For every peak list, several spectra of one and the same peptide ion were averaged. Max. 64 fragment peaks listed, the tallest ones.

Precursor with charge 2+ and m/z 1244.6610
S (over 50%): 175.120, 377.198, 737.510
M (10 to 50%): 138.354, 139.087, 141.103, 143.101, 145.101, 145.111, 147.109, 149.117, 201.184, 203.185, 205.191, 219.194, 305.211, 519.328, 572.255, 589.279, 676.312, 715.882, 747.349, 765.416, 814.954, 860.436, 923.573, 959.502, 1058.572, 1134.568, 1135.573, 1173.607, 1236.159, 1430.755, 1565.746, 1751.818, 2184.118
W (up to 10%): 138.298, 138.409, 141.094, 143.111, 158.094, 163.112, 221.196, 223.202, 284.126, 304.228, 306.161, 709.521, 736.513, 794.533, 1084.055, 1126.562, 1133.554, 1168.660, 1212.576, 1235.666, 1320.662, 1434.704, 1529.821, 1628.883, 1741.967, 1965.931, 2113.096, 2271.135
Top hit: (+304.21)-K(+304.21)GEMNFDVVIASPDAMR
Posterior probability: 0.99
Competing matches: n/a
PTMs: an iTRAQ 8-plex tag on the N-terminus and an iTRAQ 8-plex tag on K1
Calculated mass: 2487.3075 Da
Matched intensity: 58%
Backbone bonds with an ion: 15 of 16
Protein match: Large ribosomal subunit protein uL1 (rplA, P0A7L0)
Taxon: Escherichia coli
Peak labels: 158.094 [y1-NH3+], 175.120 [y1+], 284.126 [internal PDA], 305.211 [whole tag], 306.161 [y2+], 377.198 [y3+], 572.255 [y5-NH3+], 589.279 [y5+], 676.312 [y6+], 709.521 [a1+], 737.510 [b1+], 747.349 [y7+], 765.416 [b8++], 794.533 [b2+], 814.954 [b9++], 860.436 [y8+], 923.573 [b3+], 959.502 [y9+], 1058.572 [y10+], 1168.660 [b5+], 1173.607 [y11+], 1235.666 [precursor-H2O++], 1236.159 [precursor-NH3++], 1320.662 [y12+], 1430.755 [b7+], 1434.704 [y13+], 1529.821 [b8+], 1565.746 [y14+], 1628.883 [b9+], 1741.967 [b10+], 1751.818 [y16+]

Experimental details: Source species: Escherichia coli. Fragmented by HCD.